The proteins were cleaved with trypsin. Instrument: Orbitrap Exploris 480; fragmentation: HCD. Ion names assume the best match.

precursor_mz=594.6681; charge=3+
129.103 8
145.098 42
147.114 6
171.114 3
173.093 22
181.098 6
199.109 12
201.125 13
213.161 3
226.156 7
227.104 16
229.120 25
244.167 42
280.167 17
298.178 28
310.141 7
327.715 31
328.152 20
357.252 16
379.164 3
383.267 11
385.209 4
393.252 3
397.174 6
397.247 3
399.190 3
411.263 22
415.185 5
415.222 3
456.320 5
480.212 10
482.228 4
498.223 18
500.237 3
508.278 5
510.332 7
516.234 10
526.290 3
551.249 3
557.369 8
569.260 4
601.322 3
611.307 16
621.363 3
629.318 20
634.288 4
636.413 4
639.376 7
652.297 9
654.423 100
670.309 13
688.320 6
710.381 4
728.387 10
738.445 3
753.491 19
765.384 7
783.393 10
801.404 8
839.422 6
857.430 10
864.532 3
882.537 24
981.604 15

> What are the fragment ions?
147.114 (y1); 244.167 (y2); 357.252 (y3); 456.320 (y4); 557.369 (y5); 654.423 (y6); 327.715 (y6++); 753.491 (y7); 882.537 (y8); 981.604 (y9); 173.093 (b2); 399.190 (b4); 500.237 (b5); 688.320 (b7); 801.404 (b8); 129.103 (y1-H2O); 226.156 (y2-H2O); 636.413 (y6-H2O); 864.532 (y8-H2O); 482.228 (b5-H2O); 569.260 (b6-H2O); 670.309 (b7-H2O); 783.393 (b8-H2O); 145.098 (a2); 171.114 (internal-PT-CO); 181.098 (internal-PT-H2O); 199.109 (internal-PT); 201.125 (internal-TV); 213.161 (internal-IV); 227.104 (internal-PE); 229.120 (internal-VE); 280.167 (internal-VPT-H2O); 298.178 (internal-VPT); 310.141 (internal-PET-H2O); 328.152 (internal-PET); 397.247 (internal-VPTV); 411.263 (internal-PTVL); 415.185 (internal-PETS); 516.234 (internal-PETST); 629.318 (internal-PETSTI)

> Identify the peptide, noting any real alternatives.
TAPETSTIVEVPTVLPK (confidence 0.99)

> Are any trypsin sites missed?
No missed sites.

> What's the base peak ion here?
The peak at m/z 654.423 is y6: the last 6 residues (PTVLPK), charge 1+.